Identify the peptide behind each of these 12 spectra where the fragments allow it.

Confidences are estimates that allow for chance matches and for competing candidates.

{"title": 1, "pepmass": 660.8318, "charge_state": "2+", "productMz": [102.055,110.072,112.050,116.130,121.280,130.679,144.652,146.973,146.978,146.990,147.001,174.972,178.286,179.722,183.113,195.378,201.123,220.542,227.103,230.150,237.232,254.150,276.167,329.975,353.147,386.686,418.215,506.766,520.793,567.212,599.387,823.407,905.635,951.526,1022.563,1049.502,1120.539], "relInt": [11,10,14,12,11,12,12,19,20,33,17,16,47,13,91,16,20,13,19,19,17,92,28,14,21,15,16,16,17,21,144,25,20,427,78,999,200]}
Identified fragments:
  276.167 y2 +TR
  599.387 y5 +PIL
  823.407 y7 +GS(+79.97)
  1049.502 y9 +PE
  1120.539 y10 +A
  201.123 b2 +LS
  951.526 y9-98
  1022.563 y10-98
  183.113 b2-18
  254.150 b3-18
  227.103 PE internal
  102.055 imm(E)
First choice: LSAPEGS(+79.97)PILTR
Match probability: 0.90
Other candidates: none
Chemical formula: C54H94N15O21P; Error: +0.3 ppm; Matched intensity: 83%; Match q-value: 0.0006; Species: Exaiptasia diaphana

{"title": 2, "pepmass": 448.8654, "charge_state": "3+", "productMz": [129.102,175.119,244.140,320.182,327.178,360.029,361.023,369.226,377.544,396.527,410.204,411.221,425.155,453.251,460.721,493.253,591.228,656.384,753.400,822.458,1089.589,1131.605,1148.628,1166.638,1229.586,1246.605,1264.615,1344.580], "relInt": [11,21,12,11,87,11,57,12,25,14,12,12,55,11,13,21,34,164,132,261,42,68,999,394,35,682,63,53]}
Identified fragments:
  175.119 y1 +R
  656.384 y5
  460.721 y7^2 +PS(+79.97)
  244.140 b2 +SR
  425.155 b3 +T(+79.97)
  320.182 y5-17^2
  822.458 y7-98
  327.178 b3-98
  591.228 b5-98
  1344.580 precursor
First choice: SRT(+79.97)PS(+79.97)PVRER
Match probability: 0.85
Other candidates: S(+79.97)RTPS(+79.97)PVRER, 0.05
The site of the modification is ambiguous.
Chemical formula: C48H87N19O22P2; Error: -0.3 ppm; Matched intensity: 21%; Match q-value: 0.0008; Species: Exaiptasia diaphana

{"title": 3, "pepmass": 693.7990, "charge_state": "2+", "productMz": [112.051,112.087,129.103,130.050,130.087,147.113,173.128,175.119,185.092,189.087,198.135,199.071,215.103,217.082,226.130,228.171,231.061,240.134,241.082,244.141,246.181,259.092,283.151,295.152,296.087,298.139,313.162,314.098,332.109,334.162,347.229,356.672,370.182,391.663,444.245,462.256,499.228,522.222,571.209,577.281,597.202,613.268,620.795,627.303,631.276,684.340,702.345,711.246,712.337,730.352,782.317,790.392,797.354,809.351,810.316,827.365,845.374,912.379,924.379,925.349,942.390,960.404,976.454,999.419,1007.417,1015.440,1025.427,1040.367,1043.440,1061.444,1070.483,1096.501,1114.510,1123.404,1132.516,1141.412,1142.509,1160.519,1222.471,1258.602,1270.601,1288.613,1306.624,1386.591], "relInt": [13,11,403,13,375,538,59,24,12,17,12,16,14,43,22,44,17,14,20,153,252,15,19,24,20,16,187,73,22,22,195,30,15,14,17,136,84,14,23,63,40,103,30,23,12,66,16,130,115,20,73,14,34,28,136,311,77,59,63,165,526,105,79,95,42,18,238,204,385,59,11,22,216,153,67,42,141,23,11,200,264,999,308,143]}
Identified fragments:
  147.113 y1 +K
  246.181 y2 +V
  347.229 y3 +T
  462.256 y4 +D
  577.281 y5 +D
  790.392 y7 +NV
  976.454 y9 +GE
  244.141 b2 +RS
  597.202 b5 +S(+79.97)GE
  711.246 b6 +N
  810.316 b7 +V
  925.349 b8 +D
  1040.367 b9 +D
  1141.412 b10 +T
  571.209 b10^2
  129.103 y1-18
  130.087 y1-17
  228.171 y2-18
  444.245 y4-18
  1132.516 y11-98
  226.130 b2-18
  313.162 b3-98
  370.182 b4-98
  499.228 b5-98
  613.268 b6-98
  712.337 b7-98
  356.672 b7-98^2
  827.365 b8-98
  942.390 b9-98
  1043.440 b10-98
  1123.404 b10-18
  522.222 b10-98^2
  1142.509 b11-98
  1222.471 b11-18
  782.317 a7
  1386.591 precursor
  189.087 DT-28 internal
  199.071 DT-18 internal
  215.103 VD internal
  217.082 DT internal
  231.061 DD internal
  314.098 DDT-18 internal
  332.109 DDT internal
  112.087 imm(R-17)
First choice: RSS(+79.97)GENVDDTVK
Match probability: 0.85
Other candidates: RS(+79.97)SGENVDDTVK, 0.15
The site of the modification is ambiguous.
Chemical formula: C51H88N17O26P; Error: +0.8 ppm; Matched intensity: 63%; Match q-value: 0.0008

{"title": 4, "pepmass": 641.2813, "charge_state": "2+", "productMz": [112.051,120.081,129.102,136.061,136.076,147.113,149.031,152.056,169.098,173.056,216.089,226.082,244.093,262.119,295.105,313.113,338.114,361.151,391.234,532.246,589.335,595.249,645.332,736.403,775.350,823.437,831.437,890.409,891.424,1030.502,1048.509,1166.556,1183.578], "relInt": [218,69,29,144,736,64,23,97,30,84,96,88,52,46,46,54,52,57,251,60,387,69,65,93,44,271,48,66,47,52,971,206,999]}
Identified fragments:
  147.113 y1 +K
  391.234 y3 +PF
  589.335 y5 +PT
  736.403 y6 +F
  823.437 y7 +S
  129.102 y1-18
  361.151 b3-98
  595.249 b5-98
  890.409 b8-98
  120.081 imm(F)
  136.076 imm(Y)
First choice: YS(+79.97)QSFPTPFK
Match probability: 0.98
Other candidates: none
Chemical formula: C58H81N12O19P; Error: +0.1 ppm; Matched intensity: 37%; Species: Exaiptasia diaphana

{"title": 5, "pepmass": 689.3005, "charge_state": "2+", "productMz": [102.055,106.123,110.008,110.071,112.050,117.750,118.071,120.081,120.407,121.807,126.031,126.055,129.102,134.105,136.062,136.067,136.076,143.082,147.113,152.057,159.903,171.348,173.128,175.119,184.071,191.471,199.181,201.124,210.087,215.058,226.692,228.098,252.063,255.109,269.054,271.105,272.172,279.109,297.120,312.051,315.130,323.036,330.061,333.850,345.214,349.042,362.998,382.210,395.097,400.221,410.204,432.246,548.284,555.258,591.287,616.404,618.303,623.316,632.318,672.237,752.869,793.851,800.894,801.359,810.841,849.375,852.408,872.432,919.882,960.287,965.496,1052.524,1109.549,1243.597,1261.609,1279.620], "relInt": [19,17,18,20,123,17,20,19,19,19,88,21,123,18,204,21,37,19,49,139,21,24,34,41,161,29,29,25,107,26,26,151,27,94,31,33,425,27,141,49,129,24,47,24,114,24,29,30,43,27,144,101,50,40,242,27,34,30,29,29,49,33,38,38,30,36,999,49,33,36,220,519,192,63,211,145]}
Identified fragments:
  147.113 y1 +K
  345.214 y3 +PT
  432.246 y4 +S
  852.408 y8
  965.496 y9 +I
  1052.524 y10 +S
  1109.549 y11 +G
  269.054 b2 +S(+79.97)T
  129.102 y1-18
  228.098 b3-98
  315.130 b4-98
  395.097 b4-18
  173.128 SI-28 internal
  201.124 SI internal
  102.055 imm(E)
  136.076 imm(Y)
First choice: S(+79.97)TGSIYGAESPTK
Match probability: 0.95
Other candidates: none
Chemical formula: C55H89N14O25P; Error: +0.3 ppm; Matched intensity: 43%; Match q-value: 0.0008; Species: Exaiptasia diaphana

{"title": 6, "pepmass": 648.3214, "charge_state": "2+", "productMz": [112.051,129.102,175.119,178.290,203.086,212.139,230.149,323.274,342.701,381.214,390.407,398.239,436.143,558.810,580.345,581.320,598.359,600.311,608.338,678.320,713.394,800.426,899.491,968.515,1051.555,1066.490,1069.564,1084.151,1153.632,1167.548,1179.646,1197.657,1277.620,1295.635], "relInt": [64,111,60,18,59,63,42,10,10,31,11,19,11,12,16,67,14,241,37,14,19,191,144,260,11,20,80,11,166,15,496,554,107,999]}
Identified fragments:
  175.119 y1 +R
  600.311 y5
  713.394 y6 +I
  800.426 y7 +S
  899.491 y8 +V
  1066.490 y9 +S(+79.97)
  1167.548 y10 +T
  230.149 b2 +KT
  968.515 y9-98
  1069.564 y10-98
  212.139 b2-18
  398.239 b4-98
  598.359 b6-98
  678.320 b6-18
  1295.635 precursor
First choice: KTS(+79.97)VSIPNVDR
Match probability: 0.99
Other candidates: none
Chemical formula: C51H91N16O21P; Error: +0.0 ppm; Matched intensity: 55%; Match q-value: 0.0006; Species: Exaiptasia diaphana

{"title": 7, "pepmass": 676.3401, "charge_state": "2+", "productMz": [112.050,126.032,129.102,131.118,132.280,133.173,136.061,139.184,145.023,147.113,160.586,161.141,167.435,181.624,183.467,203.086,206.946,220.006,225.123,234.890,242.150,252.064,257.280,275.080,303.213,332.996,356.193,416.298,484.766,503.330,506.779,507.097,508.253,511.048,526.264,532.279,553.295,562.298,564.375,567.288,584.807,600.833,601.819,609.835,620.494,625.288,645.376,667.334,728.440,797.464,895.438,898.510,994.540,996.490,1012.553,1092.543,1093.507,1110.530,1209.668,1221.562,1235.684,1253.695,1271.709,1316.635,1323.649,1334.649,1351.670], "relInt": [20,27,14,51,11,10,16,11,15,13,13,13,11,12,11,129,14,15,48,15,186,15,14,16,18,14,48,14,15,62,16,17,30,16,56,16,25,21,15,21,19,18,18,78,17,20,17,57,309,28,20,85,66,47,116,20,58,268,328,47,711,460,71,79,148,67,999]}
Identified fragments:
  147.113 y1 +K
  303.213 y2 +R
  416.298 y3 +L
  503.330 y4 +S
  728.440 y6 +PQ
  895.438 y7 +S(+79.97)
  996.490 y8 +T
  1110.530 y9 +N
  242.150 b2 +LQ
  356.193 b3 +N
  129.102 y1-18
  797.464 y7-98
  898.510 y8-98
  1012.553 y9-98
  1093.507 y9-17
  506.779 y9-98^2
  1221.562 y10-17
  225.123 b2-17
  526.264 b5-98
  667.334 precursor-18^2
  1351.670 precursor
First choice: LQNTS(+79.97)PQSLRK
Match probability: 0.99
Other candidates: none
Chemical formula: C53H95N18O21P; Error: -0.0 ppm; Matched intensity: 48%; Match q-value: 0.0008

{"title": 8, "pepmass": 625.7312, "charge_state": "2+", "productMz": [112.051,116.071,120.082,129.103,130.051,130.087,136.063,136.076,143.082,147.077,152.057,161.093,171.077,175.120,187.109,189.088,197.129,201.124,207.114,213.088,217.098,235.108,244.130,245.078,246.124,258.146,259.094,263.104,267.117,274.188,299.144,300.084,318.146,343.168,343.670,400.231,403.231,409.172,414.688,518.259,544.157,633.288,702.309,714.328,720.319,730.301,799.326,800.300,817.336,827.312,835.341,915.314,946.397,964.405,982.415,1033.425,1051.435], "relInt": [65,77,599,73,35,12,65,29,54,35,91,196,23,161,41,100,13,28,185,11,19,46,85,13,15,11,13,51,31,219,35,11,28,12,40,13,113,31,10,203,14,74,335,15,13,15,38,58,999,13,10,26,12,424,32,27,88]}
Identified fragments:
  175.120 y1 +R
  274.188 y2 +V
  403.231 y3 +E
  518.259 y4 +D
  633.288 y5 +D
  915.314 y7 +DS(+79.97)
  189.088 b2 +TS
  702.309 y6-98
  817.336 y7-98
  409.172 y7-98^2
  964.405 y8-98
  1051.435 y9-98
  171.077 b2-18
  318.146 b3-18
  161.093 a2
  207.114 SF-28 internal
  217.098 SF-18 internal
  235.108 SF internal
  245.078 DE internal
  263.104 FD internal
  120.082 imm(F)
First choice: TSFDS(+79.97)DDEVR
Match probability: 0.99
Other candidates: none
Chemical formula: C47H72N13O25P; Error: -1.7 ppm; Matched intensity: 77%

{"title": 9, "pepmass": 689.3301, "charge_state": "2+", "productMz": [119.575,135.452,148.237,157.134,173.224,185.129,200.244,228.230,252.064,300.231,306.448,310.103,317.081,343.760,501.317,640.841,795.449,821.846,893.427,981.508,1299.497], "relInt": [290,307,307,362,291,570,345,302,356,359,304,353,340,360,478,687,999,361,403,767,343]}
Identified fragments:
  501.317 y4
  893.427 y8
  185.129 b2 +AL
  795.449 y8-98
  981.508 y10-98
  157.134 a2
First choice: ALNGEGPGT(+79.97)PTKR
Match probability: 0.90
Other candidates: none
Chemical formula: C54H93N18O22P; Error: +0.5 ppm; Matched intensity: 40%; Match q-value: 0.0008; Species: Exaiptasia diaphana

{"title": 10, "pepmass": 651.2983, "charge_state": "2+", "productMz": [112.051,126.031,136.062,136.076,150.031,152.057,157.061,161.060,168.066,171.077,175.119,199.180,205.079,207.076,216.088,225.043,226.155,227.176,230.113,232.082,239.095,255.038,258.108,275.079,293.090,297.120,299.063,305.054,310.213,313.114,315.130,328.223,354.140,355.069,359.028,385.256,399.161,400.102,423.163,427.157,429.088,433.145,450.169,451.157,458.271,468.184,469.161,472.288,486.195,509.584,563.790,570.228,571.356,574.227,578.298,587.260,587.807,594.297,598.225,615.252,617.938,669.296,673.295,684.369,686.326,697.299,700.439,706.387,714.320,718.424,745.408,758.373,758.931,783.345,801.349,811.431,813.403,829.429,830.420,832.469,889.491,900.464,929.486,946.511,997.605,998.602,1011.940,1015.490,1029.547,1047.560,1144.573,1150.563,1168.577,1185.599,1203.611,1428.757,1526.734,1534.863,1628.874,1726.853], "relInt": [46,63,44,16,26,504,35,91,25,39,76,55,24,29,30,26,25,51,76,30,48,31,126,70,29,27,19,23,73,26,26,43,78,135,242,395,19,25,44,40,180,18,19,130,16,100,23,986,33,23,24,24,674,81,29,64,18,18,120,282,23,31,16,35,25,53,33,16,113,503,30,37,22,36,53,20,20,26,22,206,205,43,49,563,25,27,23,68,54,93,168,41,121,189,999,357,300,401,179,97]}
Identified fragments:
  175.119 y1 +R
  385.256 y3 +PL
  472.288 y4 +S
  571.356 y5 +V
  718.424 y6 +F
  832.469 y7 +N
  889.491 y8 +G
  946.511 y9 +G
  1047.560 y10 +T
  255.038 b2 +S(+79.97)S
  929.486 y9-17
  1029.547 y10-18
  157.061 b2-98
  258.108 b3-98
  315.130 b4-98
  486.195 b6-98
First choice: S(+79.97)STGGNFVSPLR
Match probability: 0.60
Other candidates: SS(+79.97)TGGNFVSPLR, 0.35
The site of the modification is ambiguous.
Species: Exaiptasia diaphana

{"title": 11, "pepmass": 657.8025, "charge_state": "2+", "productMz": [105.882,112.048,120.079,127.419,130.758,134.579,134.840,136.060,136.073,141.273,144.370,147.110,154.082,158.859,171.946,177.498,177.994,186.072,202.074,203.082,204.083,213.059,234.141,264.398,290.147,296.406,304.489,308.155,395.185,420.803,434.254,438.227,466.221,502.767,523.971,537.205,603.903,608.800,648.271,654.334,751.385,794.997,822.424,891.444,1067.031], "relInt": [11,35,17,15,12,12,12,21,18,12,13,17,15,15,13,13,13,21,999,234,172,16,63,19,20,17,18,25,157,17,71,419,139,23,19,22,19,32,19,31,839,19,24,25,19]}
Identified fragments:
  147.110 y1 +K
  234.141 y2 +S
  434.254 y4 +SL
  654.334 y6 +GY
  751.385 y7 +P
  822.424 y8 +A
  891.444 y9-98
  502.767 y10-98^2
  308.155 b3-18
  395.185 b4-98
  466.221 b5-98
  608.800 precursor-98^2
  136.073 imm(Y)
First choice: (-17.03)-QTLS(+79.97)APGYSLSK
Match probability: 0.95
Other candidates: none
Chemical formula: C55H88N13O22P; Error: -0.0 ppm; Matched intensity: 39%; Species: Exaiptasia diaphana

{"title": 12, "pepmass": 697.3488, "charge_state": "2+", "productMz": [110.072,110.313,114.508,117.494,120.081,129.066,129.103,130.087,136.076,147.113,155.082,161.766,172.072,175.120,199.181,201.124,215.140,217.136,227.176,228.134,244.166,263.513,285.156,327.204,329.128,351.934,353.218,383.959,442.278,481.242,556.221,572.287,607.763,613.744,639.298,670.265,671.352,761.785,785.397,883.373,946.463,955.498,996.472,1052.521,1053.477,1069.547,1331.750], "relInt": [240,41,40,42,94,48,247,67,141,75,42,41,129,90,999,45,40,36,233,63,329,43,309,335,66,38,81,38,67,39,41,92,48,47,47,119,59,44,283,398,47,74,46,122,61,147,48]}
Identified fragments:
  147.113 y1 +K
  244.166 y2 +P
  556.221 y4 +MT(+79.97)
  670.265 y5 +N
  883.373 y7 +NV
  1053.477 y9 +GL
  227.176 b2 +LL
  129.103 y1-18
  130.087 y1-17
  327.204 y3-98
  572.287 y5-98
  671.352 y6-98
  785.397 y7-98
  955.498 y9-98
  1069.547 y10-98
  199.181 a2
  172.072 NG internal
  228.134 LN internal
  285.156 LNG internal
First choice: LLNGLNVNMT(+79.97)PK
Match probability: 0.99
Other candidates: none
Chemical formula: C57H101N16O20PS; Error: -0.4 ppm; Matched intensity: 70%; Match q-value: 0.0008; Species: Exaiptasia diaphana

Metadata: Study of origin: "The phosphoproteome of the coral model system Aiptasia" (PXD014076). Biological source: Exaiptasia diaphana. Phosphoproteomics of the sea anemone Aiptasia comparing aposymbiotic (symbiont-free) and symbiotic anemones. Proteins were subjected to digestion with trypsin. Note that fragments of known charge are reported as if singly charged.